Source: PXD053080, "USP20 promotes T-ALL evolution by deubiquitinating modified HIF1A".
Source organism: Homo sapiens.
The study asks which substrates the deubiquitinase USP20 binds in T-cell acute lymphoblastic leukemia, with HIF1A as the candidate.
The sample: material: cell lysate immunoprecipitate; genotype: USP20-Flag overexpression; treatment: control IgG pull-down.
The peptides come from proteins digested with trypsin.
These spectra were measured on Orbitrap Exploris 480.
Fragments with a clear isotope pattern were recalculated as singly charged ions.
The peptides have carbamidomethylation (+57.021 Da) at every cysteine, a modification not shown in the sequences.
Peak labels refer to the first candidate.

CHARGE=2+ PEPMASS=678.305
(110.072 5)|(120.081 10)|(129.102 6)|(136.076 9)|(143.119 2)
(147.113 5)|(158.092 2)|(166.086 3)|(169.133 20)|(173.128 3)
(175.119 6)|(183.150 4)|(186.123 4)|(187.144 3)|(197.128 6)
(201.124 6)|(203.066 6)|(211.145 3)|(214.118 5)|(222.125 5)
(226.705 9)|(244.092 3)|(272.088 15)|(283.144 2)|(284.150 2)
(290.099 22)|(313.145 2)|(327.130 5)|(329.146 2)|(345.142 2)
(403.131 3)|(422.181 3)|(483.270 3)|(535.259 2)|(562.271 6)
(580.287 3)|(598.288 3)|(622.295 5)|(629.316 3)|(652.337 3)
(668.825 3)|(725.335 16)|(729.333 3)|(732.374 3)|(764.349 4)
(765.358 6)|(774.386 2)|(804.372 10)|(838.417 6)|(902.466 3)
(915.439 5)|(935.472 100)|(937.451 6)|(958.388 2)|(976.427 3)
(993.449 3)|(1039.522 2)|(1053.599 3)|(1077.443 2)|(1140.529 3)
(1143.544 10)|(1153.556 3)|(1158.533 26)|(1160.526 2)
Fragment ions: y7 at 935.47, b3 at 290.10, y5 at 725.34, b3-H2O at 272.09, Y immonium at 136.08, y6 at 838.42, y4 at 562.27, b2 at 203.07, y1 at 175.12, int(PL-CO) at 183.15, int(PL) at 211.15, b4-H2O at 403.13, y9 at 1153.56, y1-NH3 at 158.09
Call: SDSMPLYSNWR (prob. 0.99)
Modifications: none
Formula: C59H86N16O19S
Calculated monoisotopic mass: 1354.5976 Da
Source protein: Protein furry homolog-like (FRYL, O94915)
Location: 1545-1555
Taxon: Homo sapiens
Precursor neutral mass: 1354.595 Da
Stretches of unproven order: S1-D2, S8-W10